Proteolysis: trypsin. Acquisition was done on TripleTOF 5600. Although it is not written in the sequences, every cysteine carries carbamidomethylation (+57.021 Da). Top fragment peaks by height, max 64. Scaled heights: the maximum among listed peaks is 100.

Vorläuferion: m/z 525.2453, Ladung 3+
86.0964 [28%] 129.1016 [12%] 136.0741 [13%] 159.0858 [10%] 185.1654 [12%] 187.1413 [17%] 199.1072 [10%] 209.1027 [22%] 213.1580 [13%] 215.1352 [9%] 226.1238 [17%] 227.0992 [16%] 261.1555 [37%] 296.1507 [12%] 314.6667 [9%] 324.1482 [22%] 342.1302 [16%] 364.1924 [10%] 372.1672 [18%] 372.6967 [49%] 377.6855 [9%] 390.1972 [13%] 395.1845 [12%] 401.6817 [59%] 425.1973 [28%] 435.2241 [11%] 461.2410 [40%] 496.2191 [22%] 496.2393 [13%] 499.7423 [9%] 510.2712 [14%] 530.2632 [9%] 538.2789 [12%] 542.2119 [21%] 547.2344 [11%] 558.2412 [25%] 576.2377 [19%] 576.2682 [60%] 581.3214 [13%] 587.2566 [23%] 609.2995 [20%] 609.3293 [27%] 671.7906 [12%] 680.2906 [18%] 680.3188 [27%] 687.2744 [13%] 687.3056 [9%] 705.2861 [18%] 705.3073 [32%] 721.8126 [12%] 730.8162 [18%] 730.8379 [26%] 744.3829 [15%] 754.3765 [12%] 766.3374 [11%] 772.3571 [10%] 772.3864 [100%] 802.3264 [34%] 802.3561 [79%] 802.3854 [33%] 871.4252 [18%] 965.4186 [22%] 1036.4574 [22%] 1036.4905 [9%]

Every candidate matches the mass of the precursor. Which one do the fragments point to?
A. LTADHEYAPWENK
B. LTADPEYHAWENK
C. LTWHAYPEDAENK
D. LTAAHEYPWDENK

LTWHAYPEDAENK, labeled C. Matches among the b and y ions: 8 for A, 7 for B, 17 for C and 5 for D.

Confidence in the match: 99%
Peak assignments: 86.0964 (immonium L/I), 129.1016 (y1-H2O+), 136.0741 (immonium Y), 187.1413 (a2+), 209.1027 (HA internal), 215.1352 (b2+), 261.1555 (y2+), 296.1507 (b5-H2O++), 342.1302 (PED internal), 372.1672 (HAY internal), 377.6855 (b6-H2O++), 390.1972 (y3+), 395.1845 (WHA internal), 401.6817 (y7++), 435.2241 (b7++), 461.2410 (y4+), 499.7423 (b8++), 538.2789 (b4+), 542.2119 (PEDAE internal), 558.2412 (y5-H2O+), 576.2682 (y5+), 587.2566 (y10++), 671.7906 (y11-NH3++), 680.2906 (y11++), 687.3056 (y6-H2O+), 705.3073 (y6+), 721.8126 (y12-H2O++), 730.8162 (y12++), 744.3829 (a6+), 754.3765 (b6-H2O+), 772.3864 (b6+), 802.3561 (y7+), 965.4186 (y8+), 1036.4574 (y9+)